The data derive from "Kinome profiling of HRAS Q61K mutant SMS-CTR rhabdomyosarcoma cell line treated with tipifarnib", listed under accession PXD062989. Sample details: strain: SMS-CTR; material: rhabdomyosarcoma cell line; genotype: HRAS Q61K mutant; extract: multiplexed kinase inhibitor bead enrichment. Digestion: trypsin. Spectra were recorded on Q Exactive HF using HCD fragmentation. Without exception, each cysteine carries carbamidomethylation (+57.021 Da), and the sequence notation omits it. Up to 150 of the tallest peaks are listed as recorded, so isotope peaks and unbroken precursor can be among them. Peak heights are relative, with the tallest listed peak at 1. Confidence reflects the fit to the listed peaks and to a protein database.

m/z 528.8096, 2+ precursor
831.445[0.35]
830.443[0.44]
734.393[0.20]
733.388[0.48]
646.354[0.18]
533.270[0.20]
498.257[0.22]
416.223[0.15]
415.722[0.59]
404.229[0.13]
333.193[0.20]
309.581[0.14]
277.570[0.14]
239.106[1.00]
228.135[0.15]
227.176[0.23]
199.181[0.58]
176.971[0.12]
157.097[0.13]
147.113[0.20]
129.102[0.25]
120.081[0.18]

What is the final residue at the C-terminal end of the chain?
That is lysine (K).

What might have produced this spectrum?
LLPSLEAWK - 99%

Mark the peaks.
147.113 → y1
333.193 → y2
404.229 → y3
533.270 → y4
646.354 → y5
733.388 → y6
830.443 → y7
415.722 → y7²⁺
227.176 → b2
129.102 → y1-H2O
199.181 → a2
498.257 → int(PSLEA)
416.223 → y7²⁺ 13C
734.393 → y6 13C
831.445 → y7 13C

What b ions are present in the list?
b2.